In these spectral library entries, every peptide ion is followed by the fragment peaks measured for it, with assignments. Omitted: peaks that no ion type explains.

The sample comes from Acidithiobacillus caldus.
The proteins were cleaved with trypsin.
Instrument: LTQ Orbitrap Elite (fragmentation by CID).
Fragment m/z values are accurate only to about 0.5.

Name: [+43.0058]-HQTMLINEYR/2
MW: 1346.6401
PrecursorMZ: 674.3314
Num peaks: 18
338.1 6 y_2
393.1 4 b_3-NH3
523.1 4 b_4-H2O
524.2 7 b_4-NH3
541.4 11 b_4
542.4 4 b_4 iso1
581.2 16 y_4
582.3 5 y_4 iso1
637.4 7 b_5-NH3
665.5 100 precursor-H2O^2+
694.3 12 y_5
750.4 4 b_6-NH3
807.4 12 y_6
938.6 11 y_7
1010.5 4 b_8
1011.5 3 b_8 iso1
1039.5 10 y_8
1167.6 7 y_9
Confidence in the match: strong